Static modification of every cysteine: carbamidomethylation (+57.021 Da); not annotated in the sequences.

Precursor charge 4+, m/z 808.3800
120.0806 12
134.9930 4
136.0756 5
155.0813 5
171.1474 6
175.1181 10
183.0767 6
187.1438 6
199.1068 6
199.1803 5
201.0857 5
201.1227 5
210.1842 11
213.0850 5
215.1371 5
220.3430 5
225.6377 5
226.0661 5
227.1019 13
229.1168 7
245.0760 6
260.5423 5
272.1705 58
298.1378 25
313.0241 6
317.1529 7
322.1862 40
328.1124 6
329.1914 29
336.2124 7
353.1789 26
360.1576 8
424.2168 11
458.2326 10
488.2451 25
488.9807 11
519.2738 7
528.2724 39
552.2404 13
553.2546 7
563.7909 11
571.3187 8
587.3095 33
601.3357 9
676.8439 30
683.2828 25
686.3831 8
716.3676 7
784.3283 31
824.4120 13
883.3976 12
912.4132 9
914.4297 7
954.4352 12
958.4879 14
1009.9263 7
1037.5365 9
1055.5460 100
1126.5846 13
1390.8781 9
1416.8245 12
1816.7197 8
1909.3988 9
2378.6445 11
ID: KMDLIDLEDETIDAEVMNSLAVTMDDFR with an M+1 precursor - 85%
Chemical formula: C136H221N33O51S3 | Theoretical neutral mass: 3228.4876 Da | Cleavages seen: 10 of 27
Identified fragments: immonium F at 120.0806 | y1 at 175.1181 | y2 at 322.1862 | MDL internal at 360.1576 | y4 at 552.2404 | b5 at 601.3357 | y5 at 683.2828 | b6 at 716.3676 | y6 at 784.3283 | y7 at 883.3976 | y8 at 954.4352 | b8 at 958.4879

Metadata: Origin (species): Homo sapiens. The digestion used trypsin. Fragmentation | HCD.